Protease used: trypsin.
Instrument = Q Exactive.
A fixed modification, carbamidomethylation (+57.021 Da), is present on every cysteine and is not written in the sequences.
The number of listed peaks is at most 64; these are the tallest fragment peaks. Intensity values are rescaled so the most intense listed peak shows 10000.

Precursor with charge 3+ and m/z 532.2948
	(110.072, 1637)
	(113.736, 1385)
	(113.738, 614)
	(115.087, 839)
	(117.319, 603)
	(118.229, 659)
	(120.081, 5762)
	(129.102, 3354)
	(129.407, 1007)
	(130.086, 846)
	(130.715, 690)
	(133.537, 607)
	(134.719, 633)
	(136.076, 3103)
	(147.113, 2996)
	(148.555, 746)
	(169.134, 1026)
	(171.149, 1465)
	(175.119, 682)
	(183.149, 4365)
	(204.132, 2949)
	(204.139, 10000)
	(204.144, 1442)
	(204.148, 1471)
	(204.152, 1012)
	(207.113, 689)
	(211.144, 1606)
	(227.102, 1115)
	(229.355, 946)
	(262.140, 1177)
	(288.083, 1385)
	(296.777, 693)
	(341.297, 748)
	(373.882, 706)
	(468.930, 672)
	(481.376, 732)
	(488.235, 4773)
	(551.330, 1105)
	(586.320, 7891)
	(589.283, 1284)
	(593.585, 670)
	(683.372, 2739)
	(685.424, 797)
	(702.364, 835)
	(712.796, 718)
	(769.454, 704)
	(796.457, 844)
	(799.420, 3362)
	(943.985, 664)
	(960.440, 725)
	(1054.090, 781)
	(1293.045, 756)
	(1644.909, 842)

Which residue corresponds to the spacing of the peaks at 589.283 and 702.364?
The difference is 113.081, which corresponds to leucine or isoleucine (L/I), residue mass 113.084.

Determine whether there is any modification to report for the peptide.
No, none.

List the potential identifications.
KGVTAEPIPLTPEDK [99%]

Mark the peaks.
129.102: y1-H2O
130.086: y1-NH3
147.113: y1
262.140: y2
488.235: y4
586.320: b6
589.283: y5
683.372: b7
702.364: y6
796.457: b8
799.420: y7

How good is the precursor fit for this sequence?
Expected m/z 532.2944; deviation +0.7 ppm.

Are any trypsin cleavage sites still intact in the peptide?
1, after K1.

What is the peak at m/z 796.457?
The ion at m/z 796.457 is b8, corresponding to the first 8 residues (KGVTAEPI), charge 1+.